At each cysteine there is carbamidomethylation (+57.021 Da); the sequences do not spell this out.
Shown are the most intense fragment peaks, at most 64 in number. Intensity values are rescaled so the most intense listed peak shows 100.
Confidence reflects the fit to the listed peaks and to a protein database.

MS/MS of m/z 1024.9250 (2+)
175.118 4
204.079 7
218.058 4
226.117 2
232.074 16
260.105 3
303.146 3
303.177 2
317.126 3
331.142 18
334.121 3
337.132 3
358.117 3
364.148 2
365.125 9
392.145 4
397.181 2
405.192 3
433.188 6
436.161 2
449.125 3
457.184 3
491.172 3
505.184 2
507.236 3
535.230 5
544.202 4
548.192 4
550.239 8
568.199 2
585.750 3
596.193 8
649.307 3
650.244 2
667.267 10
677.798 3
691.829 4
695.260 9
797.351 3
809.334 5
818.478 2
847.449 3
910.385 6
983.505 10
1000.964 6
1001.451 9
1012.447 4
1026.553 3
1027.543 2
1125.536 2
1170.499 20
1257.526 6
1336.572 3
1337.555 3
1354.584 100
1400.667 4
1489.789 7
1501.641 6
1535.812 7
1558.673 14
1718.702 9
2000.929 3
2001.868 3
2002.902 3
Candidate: CAVCGFPSPYTCVSCGAR
Conf.: 0.99
PTMs: only the fixed ones; Molecular formula: C84H129N25O27S4; Matched intensity: 67%; Bond coverage: 13 of 17; From protein: Zinc finger HIT domain-containing protein 1 (ZNHIT1, O43257); Precursor neutral mass: 2047.835 Da
Peaks accounted for: 175.12 [y1], 204.08 [a2], 218.06 [CG internal], 232.07 [b2], 260.11 [VC internal], 303.15 [a3], 303.18 [y3], 317.13 [VCG internal], 331.14 [b3], 365.13 [CGF internal], 491.17 [b4], 548.19 [b5], 550.24 [y5], 585.75 [y10^2], 649.31 [y6], 667.27 [a6], 677.80 [y12^2], 695.26 [b6], 809.33 [y7], 910.39 [y8], 1170.50 [y10], 1257.53 [y11], 1336.57 [y12-H2O], 1337.56 [y12-NH3], 1354.58 [y12], 1501.64 [y13], 1558.67 [y14], 1718.70 [y15]

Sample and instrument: The sample is from Homo sapiens. Experimental condition: strain: K562; treatment: none (nuclear proteome); extract: nuclear extract, FASP digest; method: label-free, SAX fractionation; fraction: SAX pH 11. Peptides were fragmented with HCD.